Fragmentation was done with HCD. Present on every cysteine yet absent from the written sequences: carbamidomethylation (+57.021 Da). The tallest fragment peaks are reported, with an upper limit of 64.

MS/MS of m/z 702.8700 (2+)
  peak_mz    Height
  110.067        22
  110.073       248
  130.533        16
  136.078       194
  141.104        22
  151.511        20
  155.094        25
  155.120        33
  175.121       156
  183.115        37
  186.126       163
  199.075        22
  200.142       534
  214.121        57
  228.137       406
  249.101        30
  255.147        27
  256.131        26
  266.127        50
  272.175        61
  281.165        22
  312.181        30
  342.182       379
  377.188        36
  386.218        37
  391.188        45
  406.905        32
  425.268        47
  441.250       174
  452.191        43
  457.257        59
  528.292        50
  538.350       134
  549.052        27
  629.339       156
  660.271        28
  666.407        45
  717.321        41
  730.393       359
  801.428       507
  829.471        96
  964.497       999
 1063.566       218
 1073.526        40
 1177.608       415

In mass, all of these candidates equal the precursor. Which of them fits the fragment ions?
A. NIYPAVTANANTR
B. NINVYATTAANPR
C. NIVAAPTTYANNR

The answer is B.

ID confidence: very high
Fragment annotation:
mz,ion
136.078,Imm-Y
175.121,y1
186.126,internal NV-CO
200.142,a2
214.121,internal NV
228.137,b2
255.147,y2-NH3
272.175,y2
342.182,b3
377.188,internal NVY
386.218,y3
441.250,b4
457.257,y4
528.292,y5
629.339,y6
730.393,y7
801.428,y8
964.497,y9
1063.566,y10
1177.608,y11